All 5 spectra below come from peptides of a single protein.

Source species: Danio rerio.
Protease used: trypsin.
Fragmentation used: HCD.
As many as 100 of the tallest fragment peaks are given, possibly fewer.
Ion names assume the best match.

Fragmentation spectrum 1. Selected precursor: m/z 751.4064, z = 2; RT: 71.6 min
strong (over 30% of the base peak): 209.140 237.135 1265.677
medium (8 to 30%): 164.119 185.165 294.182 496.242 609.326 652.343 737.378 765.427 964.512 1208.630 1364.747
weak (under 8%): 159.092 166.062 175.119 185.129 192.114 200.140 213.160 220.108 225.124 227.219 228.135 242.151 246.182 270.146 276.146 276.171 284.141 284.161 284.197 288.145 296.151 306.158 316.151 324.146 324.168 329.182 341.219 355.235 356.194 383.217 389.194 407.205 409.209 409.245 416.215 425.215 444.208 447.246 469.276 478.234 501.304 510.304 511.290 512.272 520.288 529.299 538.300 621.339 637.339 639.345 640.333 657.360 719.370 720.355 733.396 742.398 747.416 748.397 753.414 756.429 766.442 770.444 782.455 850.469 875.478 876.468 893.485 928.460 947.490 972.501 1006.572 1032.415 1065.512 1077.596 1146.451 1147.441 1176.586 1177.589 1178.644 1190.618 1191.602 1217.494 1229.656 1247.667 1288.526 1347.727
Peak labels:
294.18 → y2 +FK
409.21 → y3 +D
496.24 → y4 +S
609.33 → y5 +L
737.38 → y6 +Q
850.47 → y7 +I
964.51 → y8 +N
1077.60 → y9 +L
1178.64 → y10 +T
1265.68 → y11 +S
1364.75 → y12 +V
237.14 → b2 +HV
324.17 → b3 +S
425.22 → b4 +T
538.30 → b5 +L
652.34 → b6 +N
765.43 → b7 +I
383.22 → b7^2+
893.49 → b8 +Q
447.25 → b8^2+
1006.57 → b9 +L
1208.63 → b11 +SD
276.17 → y2-H2O
478.23 → y4-H2O
719.37 → y6-H2O
720.36 → y6-NH3
947.49 → y8-NH3
1247.67 → y11-H2O
1347.73 → y12-NH3
306.16 → b3-H2O
407.21 → b4-H2O
520.29 → b5-H2O
747.42 → b7-H2O
748.40 → b7-NH3
875.48 → b8-H2O
876.47 → b8-NH3
1190.62 → b11-H2O
1191.60 → b11-NH3
209.14 → a2
510.30 → a5
742.40 → precursor-H2O^2+
200.14 → internal LN-CO
228.14 → internal LN
242.15 → internal IQ
316.15 → internal LSD
329.18 → internal TLN
341.22 → internal LNI
355.24 → internal IQL
356.19 → internal NIQ
416.22 → internal STLN
444.21 → internal QLSD
469.28 → internal LNIQ
Peptide: HVSTLNIQLSDFK, 99%

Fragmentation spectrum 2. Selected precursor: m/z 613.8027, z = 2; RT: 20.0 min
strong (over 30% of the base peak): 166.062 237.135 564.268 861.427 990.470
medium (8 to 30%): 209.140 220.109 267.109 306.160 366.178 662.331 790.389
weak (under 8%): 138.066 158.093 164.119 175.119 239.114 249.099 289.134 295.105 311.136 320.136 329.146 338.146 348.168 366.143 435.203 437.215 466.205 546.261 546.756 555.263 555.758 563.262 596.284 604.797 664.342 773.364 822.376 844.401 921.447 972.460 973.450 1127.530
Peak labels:
175.12 → y1 +R
306.16 → y2 +M
435.20 → y3 +E
563.26 → y4 +Q
662.33 → y5 +V
790.39 → y6 +Q
861.43 → y7 +A
990.47 → y8 +E
1127.53 → y9 +H
564.27 → y9^2+
237.14 → b2 +VH
366.18 → b3 +E
437.22 → b4 +A
664.34 → b6 +QV
921.45 → b8 +QE
158.09 → y1-NH3
289.13 → y2-NH3
773.36 → y6-NH3
844.40 → y7-NH3
972.46 → y8-H2O
973.45 → y8-NH3
555.26 → y9-H2O^2+
555.76 → y9-NH3^2+
348.17 → b3-H2O
209.14 → a2
604.80 → precursor-H2O^2+
239.11 → internal HE-CO
249.10 → internal HE-H2O
267.11 → internal HE
311.14 → internal EAQ-H2O
320.14 → internal HEA-H2O
329.15 → internal EAQ
338.15 → internal HEA
466.21 → internal HEAQ
Peptide: VHEAQVQEMR, 99%

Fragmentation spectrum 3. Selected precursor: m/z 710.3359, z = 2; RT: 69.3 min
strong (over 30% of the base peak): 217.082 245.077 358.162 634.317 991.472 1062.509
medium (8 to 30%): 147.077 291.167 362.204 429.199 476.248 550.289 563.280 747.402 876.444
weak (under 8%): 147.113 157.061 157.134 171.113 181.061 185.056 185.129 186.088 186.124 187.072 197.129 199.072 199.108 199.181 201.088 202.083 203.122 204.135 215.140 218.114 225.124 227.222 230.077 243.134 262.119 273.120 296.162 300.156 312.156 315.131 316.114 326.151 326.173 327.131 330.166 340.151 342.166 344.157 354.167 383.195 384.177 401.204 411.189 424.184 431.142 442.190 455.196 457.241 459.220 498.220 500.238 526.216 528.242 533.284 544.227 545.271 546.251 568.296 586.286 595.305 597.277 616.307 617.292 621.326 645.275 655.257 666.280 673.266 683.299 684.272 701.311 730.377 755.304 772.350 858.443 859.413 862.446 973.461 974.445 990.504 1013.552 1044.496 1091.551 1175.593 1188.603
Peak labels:
147.11 → y1 +K
204.14 → y2 +G
291.17 → y3 +S
362.20 → y4 +A
476.25 → y5 +N
563.28 → y6 +S
634.32 → y7 +A
747.40 → y8 +L
876.44 → y9 +E
991.47 → y10 +D
1062.51 → y11 +A
1175.59 → y12 +L
245.08 → b2 +DE
358.16 → b3 +L
429.20 → b4 +A
544.23 → b5 +D
673.27 → b6 +E
186.12 → y2-H2O
459.22 → y5-NH3
545.27 → y6-H2O
546.25 → y6-NH3
616.31 → y7-H2O
617.29 → y7-NH3
730.38 → y8-NH3
859.41 → y9-NH3
973.46 → y10-H2O
974.45 → y10-NH3
1044.50 → y11-H2O
340.15 → b3-H2O
411.19 → b4-H2O
526.22 → b5-H2O
655.26 → b6-H2O
217.08 → a2
330.17 → a3
401.20 → a4
645.28 → a6
157.13 → internal LA-CO
185.13 → internal LA
186.09 → internal NA
187.07 → internal AD
202.08 → internal SN
215.14 → internal EL-CO
225.12 → internal EL-H2O
243.13 → internal EL
273.12 → internal ASN
300.16 → internal LAD
316.11 → internal ADE
344.16 → internal ASNA
Peptide: DELADELASNASGK, 99%

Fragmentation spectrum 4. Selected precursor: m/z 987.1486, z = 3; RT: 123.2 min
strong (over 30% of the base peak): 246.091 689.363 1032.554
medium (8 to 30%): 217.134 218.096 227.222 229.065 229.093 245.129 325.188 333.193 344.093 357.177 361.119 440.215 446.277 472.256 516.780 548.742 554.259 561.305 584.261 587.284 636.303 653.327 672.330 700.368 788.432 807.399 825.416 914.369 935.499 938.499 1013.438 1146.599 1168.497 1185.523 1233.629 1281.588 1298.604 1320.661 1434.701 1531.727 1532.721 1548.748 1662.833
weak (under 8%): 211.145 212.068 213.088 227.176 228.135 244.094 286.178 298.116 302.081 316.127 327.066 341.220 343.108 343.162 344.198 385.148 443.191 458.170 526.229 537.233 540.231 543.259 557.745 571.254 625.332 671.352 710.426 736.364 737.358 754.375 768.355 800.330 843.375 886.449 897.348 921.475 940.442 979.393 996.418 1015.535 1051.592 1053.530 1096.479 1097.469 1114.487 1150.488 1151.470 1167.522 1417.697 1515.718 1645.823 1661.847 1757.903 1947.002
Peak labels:
333.19 → y2 +WK
446.28 → y3 +L
561.31 → y4 +D
689.36 → y5 +Q
788.43 → y6 +V
935.50 → y7 +F
1032.55 → y8 +P
516.78 → y8^2+
1146.60 → y9 +N
1233.63 → y10 +S
1320.66 → y11 +S
1434.70 → y12 +N
1548.75 → y13 +N
1947.00 → y17
246.09 → b2 +NM
361.12 → b3 +D
458.17 → b4 +P
571.25 → b5 +L
800.33 → b7 +ND
914.37 → b8 +N
1013.44 → b9 +V
1114.49 → b10 +T
1185.52 → b11 +A
1298.60 → b12 +L
671.35 → y5-H2O
672.33 → y5-NH3
1015.54 → y8-NH3
1531.73 → y13-NH3
1757.90 → y15-NH3
229.07 → b2-NH3
343.11 → b3-H2O
344.09 → b3-NH3
897.35 → b8-NH3
996.42 → b9-NH3
1096.48 → b10-H2O
1097.47 → b10-NH3
1167.52 → b11-H2O
1168.50 → b11-NH3
1281.59 → b12-NH3
218.10 → a2
543.26 → a5
211.15 → internal PL
213.09 → internal DP
217.13 → internal PF-CO
227.18 → internal LL
228.14 → internal LN
229.09 → internal NN
244.09 → internal QD
245.13 → internal PF
286.18 → internal TAL
298.12 → internal NNS-H2O
316.13 → internal NNS
325.19 → internal PLN
341.22 → internal LLN
343.16 → internal LND
344.20 → internal PFV
357.18 → internal QDL
440.22 → internal DPLN
443.19 → internal NDNV
472.26 → internal PFVQ
554.26 → internal PLNDN
587.28 → internal PFVQD
653.33 → internal PLNDNV
700.37 → internal PFVQDL
1532.72 → y13-NH3 13C
Peptide: NMDPLNDNVTALLNNSSNPFVQDLWK, 99%

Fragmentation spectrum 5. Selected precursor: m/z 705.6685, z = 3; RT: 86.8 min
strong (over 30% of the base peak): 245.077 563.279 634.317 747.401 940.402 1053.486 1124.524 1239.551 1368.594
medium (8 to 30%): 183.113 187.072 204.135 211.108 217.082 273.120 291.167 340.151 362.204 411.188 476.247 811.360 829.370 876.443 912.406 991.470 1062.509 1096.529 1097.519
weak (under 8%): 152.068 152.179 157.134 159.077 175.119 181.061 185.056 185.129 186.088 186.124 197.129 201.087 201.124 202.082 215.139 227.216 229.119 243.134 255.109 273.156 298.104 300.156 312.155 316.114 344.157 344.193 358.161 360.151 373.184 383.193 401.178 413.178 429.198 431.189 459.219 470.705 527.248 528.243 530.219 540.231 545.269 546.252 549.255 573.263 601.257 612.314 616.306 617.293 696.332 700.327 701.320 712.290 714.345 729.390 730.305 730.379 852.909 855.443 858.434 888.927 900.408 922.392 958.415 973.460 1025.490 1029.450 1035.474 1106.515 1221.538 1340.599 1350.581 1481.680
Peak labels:
204.14 → y2 +GK
291.17 → y3 +S
362.20 → y4 +A
476.25 → y5 +N
563.28 → y6 +S
634.32 → y7 +A
747.40 → y8 +L
876.44 → y9 +E
991.47 → y10 +D
1062.51 → y11 +A
852.91 → y16^2+
211.11 → b2 +(-17.03)-QV
340.15 → b3 +E
411.19 → b4 +A
540.23 → b5 +E
696.33 → b6 +R
811.36 → b7 +D
940.40 → b8 +E
470.71 → b8^2+
1053.49 → b9 +L
527.25 → b9^2+
1124.52 → b10 +A
1239.55 → b11 +D
1368.59 → b12 +E
1481.68 → b13 +L
186.12 → y2-H2O
273.16 → y3-H2O
344.19 → y4-H2O
459.22 → y5-NH3
545.27 → y6-H2O
546.25 → y6-NH3
616.31 → y7-H2O
617.29 → y7-NH3
729.39 → y8-H2O
730.38 → y8-NH3
858.43 → y9-H2O
973.46 → y10-H2O
922.39 → b8-H2O
1035.47 → b9-H2O
1106.52 → b10-H2O
1221.54 → b11-H2O
1350.58 → b12-H2O
183.11 → a2
312.16 → a3
383.19 → a4
912.41 → a8
1025.49 → a9
1096.53 → a10
1340.60 → a12
157.13 → internal LA-CO
159.08 → internal AS
185.13 → internal LA
186.09 → internal NA
187.07 → internal AD
201.09 → internal EA
201.12 → internal VE-CO
202.08 → internal SN
215.14 → internal EL-CO
217.08 → internal DE-CO
229.12 → internal VE
243.13 → internal EL
245.08 → internal DE
255.11 → internal ASN-H2O
273.12 → internal ASN
298.10 → internal ADE-H2O
300.16 → internal VEA
316.11 → internal ADE
344.16 → internal ASNA
358.16 → internal DEL
360.15 → internal SNAS
401.18 → internal ERD
429.20 → internal VEAE
530.22 → internal ERDE
Peptide: (-17.03)-QVEAERDELADELASNASGK, 99%

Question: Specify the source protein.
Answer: Myosin-11a isoform X1 (myh11a, A0A8M9QFE6).